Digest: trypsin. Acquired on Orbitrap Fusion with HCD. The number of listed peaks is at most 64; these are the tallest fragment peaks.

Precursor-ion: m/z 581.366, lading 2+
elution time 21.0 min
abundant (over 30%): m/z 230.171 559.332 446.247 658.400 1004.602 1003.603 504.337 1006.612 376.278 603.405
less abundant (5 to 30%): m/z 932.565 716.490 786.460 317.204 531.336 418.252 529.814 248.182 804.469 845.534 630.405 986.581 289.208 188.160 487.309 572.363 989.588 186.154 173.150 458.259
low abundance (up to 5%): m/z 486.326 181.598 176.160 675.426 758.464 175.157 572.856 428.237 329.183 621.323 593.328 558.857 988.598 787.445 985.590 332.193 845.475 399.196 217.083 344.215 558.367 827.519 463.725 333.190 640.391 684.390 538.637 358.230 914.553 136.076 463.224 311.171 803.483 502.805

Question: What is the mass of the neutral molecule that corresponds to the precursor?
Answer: The neutral mass is 1160.717 Da, from (m/z − 1.00728) × 2.

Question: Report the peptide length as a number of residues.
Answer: It contains 7 residues.

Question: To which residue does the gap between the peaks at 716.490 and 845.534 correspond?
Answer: Delta = 129.044; match: glutamate (E) (residue mass 129.043).

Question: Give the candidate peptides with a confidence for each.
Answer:
  [TMT6plex]-SELVAGK[TMT6plex] [0.90]

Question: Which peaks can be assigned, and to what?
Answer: y1 = 376.278 | y3 = 504.337 | y4 = 603.405 | y5 = 716.490 | y6 = 845.534 | b1 = 317.204 | b2 = 446.247 | b3 = 559.332 | b4 = 658.400 | b6 = 786.460 | y3-H2O = 486.326 | y3-NH3 = 487.309 | y6-H2O = 827.519 | b2-H2O = 428.237 | b4-H2O = 640.391 | a1 = 289.208 | a2 = 418.252 | a3 = 531.336 | a4 = 630.405 | a6 = 758.464 | p-H2O²⁺ = 572.363 | p-NH3²⁺ = 572.856 | cleaved tag = 230.171